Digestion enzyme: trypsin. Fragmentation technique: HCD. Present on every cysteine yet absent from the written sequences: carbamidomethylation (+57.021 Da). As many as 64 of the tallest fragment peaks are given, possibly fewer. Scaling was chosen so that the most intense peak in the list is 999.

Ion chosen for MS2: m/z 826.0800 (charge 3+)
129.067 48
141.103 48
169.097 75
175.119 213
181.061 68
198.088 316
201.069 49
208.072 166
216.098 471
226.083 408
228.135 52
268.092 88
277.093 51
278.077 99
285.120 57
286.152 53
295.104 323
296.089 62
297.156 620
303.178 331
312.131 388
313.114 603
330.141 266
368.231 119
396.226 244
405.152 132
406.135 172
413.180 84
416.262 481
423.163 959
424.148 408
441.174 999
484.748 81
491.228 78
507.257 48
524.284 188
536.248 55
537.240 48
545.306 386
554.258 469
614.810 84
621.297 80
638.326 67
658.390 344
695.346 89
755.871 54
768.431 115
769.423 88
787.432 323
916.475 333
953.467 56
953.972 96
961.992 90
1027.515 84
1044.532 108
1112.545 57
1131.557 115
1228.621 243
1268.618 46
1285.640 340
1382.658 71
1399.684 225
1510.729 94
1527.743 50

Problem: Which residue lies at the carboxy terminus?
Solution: It is arginine (R).

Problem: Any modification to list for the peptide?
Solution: Yes; cyclisation to pyroglutamate on the N-terminus.

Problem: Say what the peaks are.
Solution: internal PA-28 = 141.10, internal PA = 169.10, y1 = 175.12, a2 = 198.09, b2-18 = 208.07, internal SQ = 216.10, b2 = 226.08, internal QV = 228.14, a3 = 285.12, y2-17 = 286.15, b3-18 = 295.10, b3-17 = 296.09, internal PAQ = 297.16, y2 = 303.18, internal NSQ-18 = 312.13, b3 = 313.11, internal NSQ = 330.14, internal PAQV = 396.23, a4 = 413.18, y3 = 416.26, b4-18 = 423.16, b4-17 = 424.15, b4 = 441.17, internal PAQVQ = 524.28, b5-18 = 536.25, y4 = 545.31, b5 = 554.26, y10^2+ = 614.81, internal PAQVQN = 638.33, y5 = 658.39, y6-18 = 769.42, y6 = 787.43, y7 = 916.48, y17-17^2+ = 953.47, y17-17^2+ 13C = 953.97, y17^2+ = 961.99, y8-17 = 1027.52, y8 = 1044.53, y9 = 1131.56, y10 = 1228.62, y11-17 = 1268.62, y11 = 1285.64, y12-17 = 1382.66, y12 = 1399.68, y13-17 = 1510.73, y13 = 1527.74

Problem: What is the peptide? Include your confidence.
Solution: [Gln->pyro-Glu]-QNSQLPAQVQNGPSQEELEIQR (0.90)

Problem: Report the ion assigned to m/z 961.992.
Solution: The identity of the m/z 961.992 peak is y17^2+: the last 17 residues (PAQVQNGPSQEELEIQR), charge 2+.

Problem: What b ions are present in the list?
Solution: b2, b3, b4 and b5.

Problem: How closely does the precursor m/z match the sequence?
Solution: Theoretical m/z = 826.0736, thus error = +7.7 ppm.

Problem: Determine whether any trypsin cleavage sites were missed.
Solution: Zero.